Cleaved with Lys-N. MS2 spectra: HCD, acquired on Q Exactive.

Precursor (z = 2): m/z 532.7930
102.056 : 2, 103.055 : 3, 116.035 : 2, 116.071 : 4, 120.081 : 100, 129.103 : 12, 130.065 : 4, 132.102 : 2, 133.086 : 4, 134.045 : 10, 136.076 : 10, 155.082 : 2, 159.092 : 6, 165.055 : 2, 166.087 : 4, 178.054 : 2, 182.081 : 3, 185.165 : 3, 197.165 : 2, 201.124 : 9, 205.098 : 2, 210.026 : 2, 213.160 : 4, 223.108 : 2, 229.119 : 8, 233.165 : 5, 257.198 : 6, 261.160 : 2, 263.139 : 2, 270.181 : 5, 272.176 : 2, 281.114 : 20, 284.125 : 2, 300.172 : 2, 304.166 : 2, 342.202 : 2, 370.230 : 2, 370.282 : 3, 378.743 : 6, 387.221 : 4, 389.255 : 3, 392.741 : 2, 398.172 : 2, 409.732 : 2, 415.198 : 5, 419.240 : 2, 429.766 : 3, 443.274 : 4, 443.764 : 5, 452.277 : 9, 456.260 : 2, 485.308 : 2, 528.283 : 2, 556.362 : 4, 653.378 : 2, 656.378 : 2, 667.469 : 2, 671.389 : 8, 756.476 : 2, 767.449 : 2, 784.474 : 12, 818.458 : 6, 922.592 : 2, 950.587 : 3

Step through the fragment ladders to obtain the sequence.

The neutral mass calculated from the precursor m/z 532.7930 and charge 2+ is 1063.571 Da.

b-ion ladder, read starting at the N-terminus, from a single proton (1.007):
b2 257.198: +256.191 = a mass that would fit K + K
b3 443.274: +186.076 = W
b4 556.362: +113.088 = L/I
b5 671.389: +115.027 = D
b6 784.474: +113.085 = L/I
Last b ion to MH+ minus water: 262.09 = possibly D + F, or M + M (order not shown)

What the steps support is <256.191>WLDL<262.09>; they leave the rest open. Each L may be isoleucine.

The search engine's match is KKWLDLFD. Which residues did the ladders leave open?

256.191 = KK (calculated 256.190)
262.09 = FD (calculated 262.095)
The whole peptide comes to 1063.570 Da, against 1063.571 measured.

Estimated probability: 99%
Assigned peaks:
mz,ion
116.04,y1-H2O
120.08,F immonium
134.05,y1
159.09,W immonium
201.12,int(LD-CO)
229.12,int(LD)
233.17,int(LF-CO)
257.20,b2
261.16,int(LF)
272.18,int(WL-CO)
281.11,y2
300.17,int(WL)
342.20,int(LDL)
392.74,b6++
415.20,int(WLD)
443.27,b3
528.28,int(WLDL)
556.36,b4
653.38,b5-H2O
671.39,b5
756.48,a6
767.45,b6-NH3
784.47,b6